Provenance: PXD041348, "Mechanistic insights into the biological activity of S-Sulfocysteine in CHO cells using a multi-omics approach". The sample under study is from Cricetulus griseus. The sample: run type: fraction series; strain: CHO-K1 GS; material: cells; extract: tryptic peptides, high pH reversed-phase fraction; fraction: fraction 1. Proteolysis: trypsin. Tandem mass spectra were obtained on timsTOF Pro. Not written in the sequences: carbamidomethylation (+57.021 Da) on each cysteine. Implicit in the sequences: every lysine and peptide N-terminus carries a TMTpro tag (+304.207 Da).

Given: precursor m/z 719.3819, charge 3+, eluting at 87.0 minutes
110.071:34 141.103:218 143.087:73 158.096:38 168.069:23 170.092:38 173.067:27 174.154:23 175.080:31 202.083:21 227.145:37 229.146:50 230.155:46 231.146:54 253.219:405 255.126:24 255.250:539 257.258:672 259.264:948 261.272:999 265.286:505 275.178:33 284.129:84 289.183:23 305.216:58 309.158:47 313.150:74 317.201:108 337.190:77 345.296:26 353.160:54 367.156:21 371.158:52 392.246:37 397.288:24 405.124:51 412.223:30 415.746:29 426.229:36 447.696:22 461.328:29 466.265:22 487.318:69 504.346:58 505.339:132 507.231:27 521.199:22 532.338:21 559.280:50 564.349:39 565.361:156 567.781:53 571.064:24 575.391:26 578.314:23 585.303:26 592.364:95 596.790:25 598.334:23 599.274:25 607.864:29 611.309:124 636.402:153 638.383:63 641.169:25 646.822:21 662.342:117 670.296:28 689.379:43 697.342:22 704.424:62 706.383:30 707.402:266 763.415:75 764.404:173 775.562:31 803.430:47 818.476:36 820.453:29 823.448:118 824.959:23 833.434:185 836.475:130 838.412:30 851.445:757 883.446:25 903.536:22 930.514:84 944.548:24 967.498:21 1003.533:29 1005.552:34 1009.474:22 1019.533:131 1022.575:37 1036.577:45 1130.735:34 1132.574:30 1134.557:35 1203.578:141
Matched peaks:
565.361  y2 +KN
636.402  y3 +A
836.475  y5 +EA
1022.575  y7 +SV
392.246  b1 +S
505.339  b2 +L
592.364  b3 +S
707.402  b4 +D
764.404  b5 +G
851.445  b6 +S
1019.533  b8 +PA
1134.557  b9 +D
818.476  y5-H2O
1005.552  y7-NH3
487.318  b2-H2O
689.379  b4-H2O
833.434  b6-H2O
1203.578  b10-H2O
1003.533  b15-H2O(2+)
823.448  a6
313.150  internal GSPA
371.158  internal SPAD
704.424  internal EAAK
305.216  whole tag
Interpretation: SLSDGSPADSVEAAKN
ID confidence: firm
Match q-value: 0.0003
Protein: Nucleosome assembly protein 1-like 4 (Nap1l4, A0A8C2MEZ2)
Protein positions: 5-20
Protein's organism: Cricetulus griseus